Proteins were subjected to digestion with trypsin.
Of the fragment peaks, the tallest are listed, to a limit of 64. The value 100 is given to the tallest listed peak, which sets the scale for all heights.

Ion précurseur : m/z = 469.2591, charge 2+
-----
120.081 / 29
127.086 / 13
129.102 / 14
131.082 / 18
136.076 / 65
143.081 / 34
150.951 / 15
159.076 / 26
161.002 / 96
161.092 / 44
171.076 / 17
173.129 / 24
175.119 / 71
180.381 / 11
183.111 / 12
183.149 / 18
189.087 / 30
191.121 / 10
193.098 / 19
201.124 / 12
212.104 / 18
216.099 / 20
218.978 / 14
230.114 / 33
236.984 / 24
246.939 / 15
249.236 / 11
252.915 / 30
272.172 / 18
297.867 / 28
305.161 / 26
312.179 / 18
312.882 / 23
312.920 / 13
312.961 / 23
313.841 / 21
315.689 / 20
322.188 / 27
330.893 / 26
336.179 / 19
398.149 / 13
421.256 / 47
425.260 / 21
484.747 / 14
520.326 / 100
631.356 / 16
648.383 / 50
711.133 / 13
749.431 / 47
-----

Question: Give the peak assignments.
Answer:
* 175.12 = y1
* 322.19 = y2
* 421.26 = y3
* 520.33 = y4
* 648.38 = y5
* 749.43 = y6
* 189.09 = b2
* 305.16 = y2-NH3
* 631.36 = y5-NH3
* 171.08 = b2-H2O
* 161.09 = a2
* 120.08 = imm. F

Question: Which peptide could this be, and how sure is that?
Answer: TSTQVVFR [very high]